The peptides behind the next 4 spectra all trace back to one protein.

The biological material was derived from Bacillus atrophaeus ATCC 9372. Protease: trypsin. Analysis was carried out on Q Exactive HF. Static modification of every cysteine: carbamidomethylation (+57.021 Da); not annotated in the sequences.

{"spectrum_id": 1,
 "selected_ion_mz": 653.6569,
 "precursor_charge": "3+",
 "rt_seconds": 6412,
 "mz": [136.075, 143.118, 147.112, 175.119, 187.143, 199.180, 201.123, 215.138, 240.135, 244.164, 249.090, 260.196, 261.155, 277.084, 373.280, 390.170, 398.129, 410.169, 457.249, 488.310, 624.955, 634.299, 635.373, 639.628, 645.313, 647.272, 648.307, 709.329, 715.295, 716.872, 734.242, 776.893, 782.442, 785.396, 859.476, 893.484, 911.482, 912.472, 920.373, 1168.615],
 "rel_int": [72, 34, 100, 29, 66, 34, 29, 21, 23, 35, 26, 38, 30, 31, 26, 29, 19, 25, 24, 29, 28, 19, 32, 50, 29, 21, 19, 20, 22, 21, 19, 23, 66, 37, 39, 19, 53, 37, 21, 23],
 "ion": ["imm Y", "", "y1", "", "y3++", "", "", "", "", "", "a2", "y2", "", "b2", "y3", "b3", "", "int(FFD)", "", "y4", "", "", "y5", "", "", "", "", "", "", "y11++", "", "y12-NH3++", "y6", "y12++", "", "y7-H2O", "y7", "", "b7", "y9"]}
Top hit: M[+15.9949]ELHTYEKEFFDLLK
Match confidence: very strong, 99%

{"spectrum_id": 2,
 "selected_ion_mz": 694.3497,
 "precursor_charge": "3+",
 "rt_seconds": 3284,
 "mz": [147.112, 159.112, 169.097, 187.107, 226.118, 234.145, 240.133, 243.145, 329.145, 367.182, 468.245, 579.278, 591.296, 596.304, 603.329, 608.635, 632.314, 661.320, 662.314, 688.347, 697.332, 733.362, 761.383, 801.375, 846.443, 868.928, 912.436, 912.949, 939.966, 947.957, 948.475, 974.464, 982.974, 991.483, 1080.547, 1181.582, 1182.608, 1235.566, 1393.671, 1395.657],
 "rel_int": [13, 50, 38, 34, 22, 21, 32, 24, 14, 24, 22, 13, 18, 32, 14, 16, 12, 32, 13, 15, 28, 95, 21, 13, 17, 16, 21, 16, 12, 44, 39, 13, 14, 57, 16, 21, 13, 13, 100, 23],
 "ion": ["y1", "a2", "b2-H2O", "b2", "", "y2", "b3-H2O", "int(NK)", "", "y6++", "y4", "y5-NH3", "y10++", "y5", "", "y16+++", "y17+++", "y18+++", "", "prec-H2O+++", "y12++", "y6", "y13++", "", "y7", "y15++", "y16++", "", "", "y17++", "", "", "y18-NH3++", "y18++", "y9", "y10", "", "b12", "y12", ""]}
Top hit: VSASTNKPDTSFIHQSFSK
Match confidence: very strong, 99%

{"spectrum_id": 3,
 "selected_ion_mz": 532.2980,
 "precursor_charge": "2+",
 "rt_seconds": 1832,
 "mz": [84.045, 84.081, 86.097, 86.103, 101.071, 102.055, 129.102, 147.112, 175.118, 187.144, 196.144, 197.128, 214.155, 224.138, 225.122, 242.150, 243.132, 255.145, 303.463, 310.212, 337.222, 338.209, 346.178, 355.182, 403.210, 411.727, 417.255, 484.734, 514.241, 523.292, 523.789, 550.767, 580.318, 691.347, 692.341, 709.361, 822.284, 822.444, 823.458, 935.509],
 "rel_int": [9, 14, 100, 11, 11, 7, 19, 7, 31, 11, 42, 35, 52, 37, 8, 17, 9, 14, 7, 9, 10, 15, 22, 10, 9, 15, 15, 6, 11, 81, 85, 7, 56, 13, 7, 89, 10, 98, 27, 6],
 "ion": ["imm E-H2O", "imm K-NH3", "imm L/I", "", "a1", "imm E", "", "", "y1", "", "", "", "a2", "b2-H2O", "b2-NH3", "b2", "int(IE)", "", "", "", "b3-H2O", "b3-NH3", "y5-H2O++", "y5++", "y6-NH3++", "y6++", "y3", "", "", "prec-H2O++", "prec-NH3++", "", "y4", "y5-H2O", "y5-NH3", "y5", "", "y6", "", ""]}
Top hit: QLIEYNKR
Match confidence: very strong, 99%

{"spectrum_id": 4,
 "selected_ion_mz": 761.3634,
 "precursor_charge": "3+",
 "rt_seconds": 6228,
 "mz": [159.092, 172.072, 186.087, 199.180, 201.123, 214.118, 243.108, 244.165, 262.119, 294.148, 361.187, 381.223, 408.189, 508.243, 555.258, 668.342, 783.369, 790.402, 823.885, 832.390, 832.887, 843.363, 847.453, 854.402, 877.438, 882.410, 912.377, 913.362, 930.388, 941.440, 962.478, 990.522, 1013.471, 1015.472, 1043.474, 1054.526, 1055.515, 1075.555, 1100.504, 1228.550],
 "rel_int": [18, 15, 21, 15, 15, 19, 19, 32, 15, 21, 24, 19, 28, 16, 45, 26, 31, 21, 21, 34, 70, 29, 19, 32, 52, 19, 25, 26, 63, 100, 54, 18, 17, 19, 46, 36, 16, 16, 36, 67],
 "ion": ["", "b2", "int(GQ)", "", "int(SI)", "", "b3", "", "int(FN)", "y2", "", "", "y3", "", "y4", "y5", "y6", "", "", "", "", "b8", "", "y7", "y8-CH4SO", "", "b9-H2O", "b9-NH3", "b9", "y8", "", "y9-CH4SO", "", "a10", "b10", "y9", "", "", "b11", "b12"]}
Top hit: NGAEDRAESIGQLSADIFNM[+15.9949]K
Match confidence: very strong, 99%

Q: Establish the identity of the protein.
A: Metal-dependent carboxypeptidase (BATR1942_08895, A0ABN3ZD92).

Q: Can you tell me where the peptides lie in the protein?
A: MELHTYEKEFFDLLK (1-15), NGAEDRAESIGQLSADIFNMK (38-58), QLIEYNKR (135-142), VSASTNKPDTSFIHQSFSK (188-206).

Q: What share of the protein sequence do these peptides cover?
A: 13% coverage, from 63 of 501 residues.